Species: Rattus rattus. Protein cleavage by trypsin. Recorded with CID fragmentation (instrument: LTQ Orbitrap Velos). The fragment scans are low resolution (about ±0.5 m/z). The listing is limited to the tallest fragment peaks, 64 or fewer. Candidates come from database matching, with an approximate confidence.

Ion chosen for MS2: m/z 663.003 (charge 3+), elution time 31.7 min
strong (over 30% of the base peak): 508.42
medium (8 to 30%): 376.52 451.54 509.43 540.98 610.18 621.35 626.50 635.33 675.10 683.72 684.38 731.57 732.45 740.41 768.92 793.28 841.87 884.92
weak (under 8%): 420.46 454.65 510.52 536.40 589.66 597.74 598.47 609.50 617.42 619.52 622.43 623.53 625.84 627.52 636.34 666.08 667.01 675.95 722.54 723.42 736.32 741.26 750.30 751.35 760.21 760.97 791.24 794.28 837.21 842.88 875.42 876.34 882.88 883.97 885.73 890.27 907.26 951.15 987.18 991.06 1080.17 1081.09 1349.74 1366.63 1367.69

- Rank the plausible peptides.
  [+304.2054]-AC[+57.0215]VDSNENGDLGK[+304.2054]
How sure: 0.99

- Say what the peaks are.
  508.42 -> y2, 683.72 -> b10++, 621.35 -> y3, 675.10 -> b10-H2O++, 740.41 -> b11++, 509.43 -> y2 M+1, 731.57 -> b11-H2O++, 540.98 -> b7++, 451.54 -> y1, 626.50 -> b9++, 635.33 -> b3, 768.92 -> b12++, 793.28 -> y5, 750.30 -> b4, 622.43 -> y3 M+1, 1366.63 -> b10, 736.32 -> y4, 536.40 -> b2, 597.74 -> b8++, 619.52 -> y9++, 636.34 -> b3 M+1, 751.35 -> b4 M+1, 794.28 -> y5 M+1, 1367.69 -> b10 M+1